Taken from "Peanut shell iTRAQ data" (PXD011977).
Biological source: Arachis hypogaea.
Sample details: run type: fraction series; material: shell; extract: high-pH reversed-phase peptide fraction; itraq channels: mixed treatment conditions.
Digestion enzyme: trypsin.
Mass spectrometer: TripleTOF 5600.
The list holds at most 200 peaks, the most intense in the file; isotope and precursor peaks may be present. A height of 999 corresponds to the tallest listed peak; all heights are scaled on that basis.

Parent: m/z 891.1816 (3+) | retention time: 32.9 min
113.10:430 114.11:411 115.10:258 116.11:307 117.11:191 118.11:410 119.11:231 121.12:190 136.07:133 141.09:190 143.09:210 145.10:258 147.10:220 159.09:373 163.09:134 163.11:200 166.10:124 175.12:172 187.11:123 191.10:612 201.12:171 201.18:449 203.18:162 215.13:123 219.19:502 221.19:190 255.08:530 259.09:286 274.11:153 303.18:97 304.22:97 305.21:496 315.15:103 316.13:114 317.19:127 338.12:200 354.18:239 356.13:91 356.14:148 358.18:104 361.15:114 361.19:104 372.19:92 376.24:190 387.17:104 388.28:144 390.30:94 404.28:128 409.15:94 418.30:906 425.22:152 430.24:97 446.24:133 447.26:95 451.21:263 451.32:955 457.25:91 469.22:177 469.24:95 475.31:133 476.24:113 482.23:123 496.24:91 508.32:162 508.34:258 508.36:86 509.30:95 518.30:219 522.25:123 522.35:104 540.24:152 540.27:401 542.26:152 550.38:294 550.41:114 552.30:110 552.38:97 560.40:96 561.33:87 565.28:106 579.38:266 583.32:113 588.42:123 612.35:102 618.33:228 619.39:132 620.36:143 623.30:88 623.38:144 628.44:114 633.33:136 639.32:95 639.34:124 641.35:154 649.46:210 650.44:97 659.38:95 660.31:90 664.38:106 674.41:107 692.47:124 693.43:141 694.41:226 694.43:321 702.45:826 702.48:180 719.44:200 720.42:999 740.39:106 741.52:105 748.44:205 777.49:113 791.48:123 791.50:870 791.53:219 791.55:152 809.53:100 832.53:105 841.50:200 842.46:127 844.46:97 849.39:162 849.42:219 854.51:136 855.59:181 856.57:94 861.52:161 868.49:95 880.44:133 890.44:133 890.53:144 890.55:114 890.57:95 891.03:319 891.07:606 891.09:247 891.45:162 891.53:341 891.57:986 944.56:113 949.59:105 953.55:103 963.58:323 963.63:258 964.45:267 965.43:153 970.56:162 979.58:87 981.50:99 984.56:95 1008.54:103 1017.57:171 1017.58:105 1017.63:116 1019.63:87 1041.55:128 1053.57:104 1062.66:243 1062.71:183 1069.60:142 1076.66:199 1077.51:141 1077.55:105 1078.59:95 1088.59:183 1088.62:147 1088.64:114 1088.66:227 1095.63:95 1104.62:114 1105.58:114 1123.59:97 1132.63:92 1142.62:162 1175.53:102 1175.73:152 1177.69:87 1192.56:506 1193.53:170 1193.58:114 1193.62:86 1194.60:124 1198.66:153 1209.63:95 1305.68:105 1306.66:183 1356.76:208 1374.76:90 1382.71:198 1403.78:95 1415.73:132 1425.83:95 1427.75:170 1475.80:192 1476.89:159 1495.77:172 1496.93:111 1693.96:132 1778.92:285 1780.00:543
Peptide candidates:
#1 [+304.2054]-AVLNPM[+15.9949]AAM[+15.9949]FGGIVGQEVVK[+304.2054]: 99%
Modifications: an iTRAQ 8-plex tag on the N-terminus, oxidation on M6, oxidation on M9 and an iTRAQ 8-plex tag on K20
Calculated monoisotopic mass: 2670.4698 Da
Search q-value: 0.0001
Neutral mass: 2670.523 Da
Order not shown by the fragments: L3-N4, P5-A7, M9-F10, G15-E17
Ions assigned: 113.10: reporter | 114.11: reporter | 115.10: reporter | 116.11: reporter | 117.11: reporter | 118.11: reporter | 119.11: reporter | 121.12: reporter | 376.24: b1 | 451.32: y1 | 475.31: b2 | 550.38: y2 | 560.40: a3 | 649.46: y3 | 702.45: b4 | 963.58: y6 | 1017.57: b7 | 1062.66: y7 | 1088.62: b8 | 1175.73: y8 | 1382.71: b10